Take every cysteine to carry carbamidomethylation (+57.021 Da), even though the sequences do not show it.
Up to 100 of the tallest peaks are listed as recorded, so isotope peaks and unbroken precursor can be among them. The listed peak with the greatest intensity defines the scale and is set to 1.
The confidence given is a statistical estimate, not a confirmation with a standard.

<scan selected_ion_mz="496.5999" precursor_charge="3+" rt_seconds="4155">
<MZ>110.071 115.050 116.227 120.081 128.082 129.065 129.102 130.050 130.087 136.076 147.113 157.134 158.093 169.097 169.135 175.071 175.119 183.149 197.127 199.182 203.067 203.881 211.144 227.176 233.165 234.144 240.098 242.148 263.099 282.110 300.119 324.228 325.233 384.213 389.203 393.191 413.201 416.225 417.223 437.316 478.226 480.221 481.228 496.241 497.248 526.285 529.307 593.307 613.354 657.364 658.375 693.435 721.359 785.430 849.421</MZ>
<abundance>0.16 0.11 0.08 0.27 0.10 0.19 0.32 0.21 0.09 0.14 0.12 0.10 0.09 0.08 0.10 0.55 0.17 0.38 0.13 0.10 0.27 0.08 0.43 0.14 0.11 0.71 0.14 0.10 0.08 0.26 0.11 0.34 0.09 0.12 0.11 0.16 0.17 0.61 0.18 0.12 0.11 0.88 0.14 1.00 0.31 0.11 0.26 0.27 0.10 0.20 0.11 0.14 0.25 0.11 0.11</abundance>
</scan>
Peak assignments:
ion	m/z
y1 +R	175.119
y3 +AM(ox)	393.191
y4 +S	480.221
y5 +I	593.307
y6 +Q	721.359
y7 +Q	849.421
b2 +DS	203.067
b3 +P	300.119
b4 +L	413.201
b5 +L	526.285
y1-NH3	158.093
y4-CH4SO	416.225
y5-CH4SO	529.307
y6-CH4SO	657.364
y7-CH4SO	785.430
b3-H2O	282.110
a2	175.071
internal-PLL	324.228
internal-PLL isotope	325.233
y4 isotope	481.228
Best hit: DSPLLLQQISAM(ox)R
P(correct): 0.99
Competing matches: none
Modifications: oxidation on M12
Formula: C63H110N18O21S
Mass error: -2.3 ppm
Explained intensity: 43%
Precursor neutral mass: 1486.778 Da
Residues the ladder does not order: D1-S2, A11-M12

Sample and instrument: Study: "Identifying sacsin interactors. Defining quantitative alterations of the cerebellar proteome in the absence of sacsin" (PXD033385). Species in the dataset: Homo sapiens and Mus musculus. Experimental condition: strain: C57BL/6; material: cerebellum; genotype: Sacs knockout; extract: whole tissue lysate (8 M urea); method: Orbitrap Exploris 480. Peptides were generated by digestion with trypsin. The experiment used HCD for fragmentation.